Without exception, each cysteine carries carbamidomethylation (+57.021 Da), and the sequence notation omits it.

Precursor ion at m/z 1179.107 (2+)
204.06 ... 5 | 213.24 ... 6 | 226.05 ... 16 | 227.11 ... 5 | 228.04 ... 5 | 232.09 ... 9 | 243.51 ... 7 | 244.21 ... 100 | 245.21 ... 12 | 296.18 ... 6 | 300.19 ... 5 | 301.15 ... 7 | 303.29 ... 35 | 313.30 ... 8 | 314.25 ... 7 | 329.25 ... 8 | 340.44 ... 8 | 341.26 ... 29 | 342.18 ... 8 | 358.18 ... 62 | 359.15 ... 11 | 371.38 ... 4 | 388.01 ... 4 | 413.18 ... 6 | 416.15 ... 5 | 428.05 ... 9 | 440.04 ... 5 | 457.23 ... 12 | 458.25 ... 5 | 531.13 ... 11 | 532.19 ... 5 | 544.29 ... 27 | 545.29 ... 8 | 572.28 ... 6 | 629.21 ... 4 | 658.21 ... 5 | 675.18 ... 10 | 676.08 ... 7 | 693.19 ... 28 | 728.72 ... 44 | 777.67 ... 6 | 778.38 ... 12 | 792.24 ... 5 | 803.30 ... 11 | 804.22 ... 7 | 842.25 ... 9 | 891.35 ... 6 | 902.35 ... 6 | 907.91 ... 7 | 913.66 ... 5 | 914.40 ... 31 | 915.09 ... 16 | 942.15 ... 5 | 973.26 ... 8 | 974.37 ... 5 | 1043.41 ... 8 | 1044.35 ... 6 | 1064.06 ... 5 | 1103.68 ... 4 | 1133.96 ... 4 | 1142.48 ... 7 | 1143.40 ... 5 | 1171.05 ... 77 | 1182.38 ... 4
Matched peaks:
204.06 → a2
226.05 → y2-H2O
232.09 → b2
244.21 → y2
303.29 → b3
341.26 → y3-NH3
358.18 → y3
359.15 → y3 iso1
416.15 → b4
457.23 → y4
458.25 → y4 iso1
531.13 → b5
532.19 → b5 iso1
544.29 → y5
545.29 → y5 iso1
675.18 → y6
728.72 → b14^2
803.30 → y7
804.22 → y7 iso1
902.35 → y8
914.40 → y17^2
973.26 → y9
974.37 → y9 iso1
1043.41 → b10
1044.35 → b10 iso1
1142.48 → b11
1143.40 → b11 iso1
1171.05 → precursor-NH3^2
Putative peptide: CAAIDLAGRDVLEAVQMSVNPK (99%)
Mods: only the fixed ones
Chemical formula: C99H169N29O33S2
Monoisotopic mass: 2356.1879 Da
Backbone bonds with an ion: 14 of 21
Taxon: Bacillus subtilis
Precursor neutral mass: 2356.199 Da
Stretches of unproven order: C1-A2, L6-D10, L12-E13, P21-K22

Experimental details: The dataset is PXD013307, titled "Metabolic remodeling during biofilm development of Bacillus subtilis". The sample material stems from Bacillus subtilis subsp. subtilis NCIB 3610 = ATCC 6051 = DSM 10. The proteins were cleaved with trypsin. Fragmentation: HCD. MS2 resolution: low (0.5 m/z tolerance).